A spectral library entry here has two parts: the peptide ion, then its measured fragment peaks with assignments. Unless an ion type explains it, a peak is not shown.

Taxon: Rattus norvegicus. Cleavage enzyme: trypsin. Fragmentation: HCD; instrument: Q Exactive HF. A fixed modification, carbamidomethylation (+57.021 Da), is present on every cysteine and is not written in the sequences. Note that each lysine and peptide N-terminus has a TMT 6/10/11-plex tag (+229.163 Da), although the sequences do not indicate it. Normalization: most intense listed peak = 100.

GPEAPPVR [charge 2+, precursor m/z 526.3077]
102.055	18	Imm-E
112.087	12	Imm-R-NH3
158.092	15	y1-NH3
175.119	100	y1
230.170	90	cleaved tag
287.193	14	b1
451.272	14	y4-NH3
468.294	13	y4
513.281	14	b3
539.331	23	y5
584.325	55	b4
How sure: fairly high